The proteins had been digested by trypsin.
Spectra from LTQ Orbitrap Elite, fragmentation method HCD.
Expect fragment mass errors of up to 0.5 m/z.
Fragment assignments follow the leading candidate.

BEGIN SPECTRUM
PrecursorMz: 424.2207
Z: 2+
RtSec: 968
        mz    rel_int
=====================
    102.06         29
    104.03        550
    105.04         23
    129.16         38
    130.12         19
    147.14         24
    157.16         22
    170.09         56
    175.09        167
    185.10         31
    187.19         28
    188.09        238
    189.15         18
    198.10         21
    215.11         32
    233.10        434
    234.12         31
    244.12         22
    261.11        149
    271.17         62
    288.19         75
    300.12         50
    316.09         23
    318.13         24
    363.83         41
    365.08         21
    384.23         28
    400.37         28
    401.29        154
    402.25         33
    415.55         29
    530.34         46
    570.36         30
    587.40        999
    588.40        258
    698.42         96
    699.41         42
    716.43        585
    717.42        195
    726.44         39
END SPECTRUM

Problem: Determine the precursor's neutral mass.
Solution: The m/z less the proton mass (1.00728), all multiplied by 2, is 846.427 Da.

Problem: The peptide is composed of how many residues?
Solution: Peptide length = 7 residues.

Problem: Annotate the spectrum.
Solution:
175.09 y(1) +R
288.19 y(2) +I
401.29 y(3) +I
530.34 y(4) +E
587.40 y(5) +G
716.43 y(6) +E
261.11 b(2) +ME
318.13 b(3) +G
157.16 y(1)-H2O
271.17 y(2)-NH3
384.23 y(3)-NH3
570.36 y(5)-NH3
698.42 y(6)-H2O
300.12 b(3)-H2O
233.10 a(2)
402.25 y(3) M+1
588.40 y(5) M+1
717.42 y(6) M+1

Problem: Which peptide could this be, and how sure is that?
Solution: MEGEIIR (0.99)

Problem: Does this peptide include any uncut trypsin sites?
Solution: None present.